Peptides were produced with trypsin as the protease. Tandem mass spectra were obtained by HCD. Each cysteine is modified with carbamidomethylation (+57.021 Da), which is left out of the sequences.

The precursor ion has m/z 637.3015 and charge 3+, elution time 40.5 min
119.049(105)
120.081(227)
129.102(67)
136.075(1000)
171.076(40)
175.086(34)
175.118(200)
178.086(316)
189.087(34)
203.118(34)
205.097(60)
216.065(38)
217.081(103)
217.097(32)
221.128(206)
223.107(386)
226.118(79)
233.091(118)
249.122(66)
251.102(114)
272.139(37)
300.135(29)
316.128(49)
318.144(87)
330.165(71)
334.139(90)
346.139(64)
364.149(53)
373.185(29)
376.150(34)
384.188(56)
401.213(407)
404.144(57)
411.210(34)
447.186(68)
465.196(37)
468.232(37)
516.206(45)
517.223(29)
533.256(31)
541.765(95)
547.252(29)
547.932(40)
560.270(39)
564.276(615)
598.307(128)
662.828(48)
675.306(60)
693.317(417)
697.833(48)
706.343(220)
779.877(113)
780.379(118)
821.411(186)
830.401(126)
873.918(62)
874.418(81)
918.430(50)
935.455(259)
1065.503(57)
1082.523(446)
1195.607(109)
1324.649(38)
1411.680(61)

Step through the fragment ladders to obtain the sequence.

The precursor, m/z 637.3015 with charge state 3+, has neutral mass 1908.883 Da.

In the y series, reading runs from the C-terminus and begins at water plus a proton (19.018):
y1 175.118: +156.100 = R
y3 401.213: +226.095 = possibly E + P
y4 564.276: +163.063 = Y
y5 693.317: +129.041 = E
y6 821.411: +128.094 = K
y7 935.455: +114.044 = N
y8 1082.523: +147.068 = F
y9 1195.607: +113.084 = L/I
y10 1324.649: +129.042 = E
y11 1411.680: +87.031 = S
Gap from the last y ion to MH+: 498.21 = a gap, left open

Result: <498.21>SELFNKEY<226.095>R, incomplete where a mass is shown. Leu and Ile weigh the same, so both are written L.

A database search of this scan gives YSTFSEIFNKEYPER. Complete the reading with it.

Gap 498.21 -> YSTF (498.211)
Gap 226.095 -> PE (226.095)
Its calculated mass is 1908.889 Da, and the precursor gives 1908.883.

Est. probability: 0.99
Labelled peaks:
175.12,y1
401.21,y3
564.28,y4
693.32,y5
821.41,y6
411.21,y6++
935.46,y7
468.23,y7++
1082.52,y8
541.77,y8++
1195.61,y9
598.31,y9++
1324.65,y10
662.83,y10++
1411.68,y11
706.34,y11++
779.88,y12++
830.40,y13++
873.92,y14++
251.10,b2
384.19,y3-NH3
547.25,y4-NH3
675.31,y5-H2O
918.43,y7-NH3
1065.50,y8-NH3
533.26,y8-NH3++
697.83,y11-NH3++
233.09,b2-H2O
334.14,b3-H2O
223.11,a2
171.08,ST-H2O internal
189.09,ST internal
217.08,SE internal
221.13,TF-CO internal
249.12,TF internal
330.17,SEI internal
346.14,FSE-H2O internal
364.15,FSE internal
465.20,TFSE internal
120.08,imm F
136.08,imm Y
780.38,y12++ 13C
874.42,y14++ 13C